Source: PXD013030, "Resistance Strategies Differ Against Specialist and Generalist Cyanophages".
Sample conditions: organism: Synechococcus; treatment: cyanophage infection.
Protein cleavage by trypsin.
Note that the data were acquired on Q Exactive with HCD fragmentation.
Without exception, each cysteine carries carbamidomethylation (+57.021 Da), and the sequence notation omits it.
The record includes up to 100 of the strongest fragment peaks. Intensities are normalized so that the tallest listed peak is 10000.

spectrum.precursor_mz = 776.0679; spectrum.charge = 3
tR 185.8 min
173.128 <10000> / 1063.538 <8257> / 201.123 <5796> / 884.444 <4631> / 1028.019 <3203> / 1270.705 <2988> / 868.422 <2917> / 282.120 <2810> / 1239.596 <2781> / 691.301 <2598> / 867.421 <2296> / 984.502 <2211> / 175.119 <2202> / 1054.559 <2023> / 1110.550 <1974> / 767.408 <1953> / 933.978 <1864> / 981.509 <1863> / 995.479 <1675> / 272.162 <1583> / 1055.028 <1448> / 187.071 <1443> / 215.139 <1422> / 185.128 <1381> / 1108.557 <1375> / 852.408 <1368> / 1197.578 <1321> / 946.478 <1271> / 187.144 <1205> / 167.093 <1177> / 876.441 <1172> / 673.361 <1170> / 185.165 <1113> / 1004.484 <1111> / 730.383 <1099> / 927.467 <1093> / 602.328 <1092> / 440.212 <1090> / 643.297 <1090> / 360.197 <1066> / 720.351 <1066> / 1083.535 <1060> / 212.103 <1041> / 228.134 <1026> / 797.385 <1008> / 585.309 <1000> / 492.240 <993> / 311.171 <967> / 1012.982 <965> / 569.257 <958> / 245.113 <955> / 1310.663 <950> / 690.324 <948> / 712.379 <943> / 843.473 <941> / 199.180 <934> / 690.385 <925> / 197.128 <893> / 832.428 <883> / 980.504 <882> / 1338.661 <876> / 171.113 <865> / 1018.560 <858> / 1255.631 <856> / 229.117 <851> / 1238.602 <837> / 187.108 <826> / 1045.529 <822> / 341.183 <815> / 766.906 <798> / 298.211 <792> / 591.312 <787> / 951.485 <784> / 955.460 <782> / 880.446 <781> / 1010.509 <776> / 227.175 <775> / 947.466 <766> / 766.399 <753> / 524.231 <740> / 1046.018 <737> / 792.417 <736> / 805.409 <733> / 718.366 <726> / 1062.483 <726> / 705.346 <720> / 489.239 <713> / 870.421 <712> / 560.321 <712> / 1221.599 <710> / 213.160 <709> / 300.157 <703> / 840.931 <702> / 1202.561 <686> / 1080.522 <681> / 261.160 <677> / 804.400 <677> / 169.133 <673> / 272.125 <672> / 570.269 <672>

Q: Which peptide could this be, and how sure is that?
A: TVASTVSQEILNHCLAIEGQR
Confidence in the match: secure

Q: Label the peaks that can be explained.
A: 173.128: a_2 | 175.119: y_1 | 201.123: b_2 | 272.162: b_3 | 298.211: int. LAI | 300.157: int. IEG | 341.183: b_4-H2O | 360.197: y_3 | 489.239: y_4 | 602.328: y_5 | 673.361: y_6 | 712.379: y_12 2+ | 840.931: y_14 2+ | 884.444: y_15 2+ | 933.978: y_16 2+ | 946.478: y_8 | 984.502: y_17 2+ | 1028.019: y_18 2+ | 1055.028: y_19-NH3 2+ | 1063.538: y_19 2+ | 1083.535: y_9 | 1197.578: y_10 | 1310.663: y_11

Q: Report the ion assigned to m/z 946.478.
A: Peak at m/z 946.478, assigned y_8: the last 8 residues (CLAIEGQR), charge 1+.

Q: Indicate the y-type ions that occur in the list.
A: y1, y3, y4, y5, y6, y8, y9, y10, y11, y12, y14, y15, y16, y17, y18 and y19.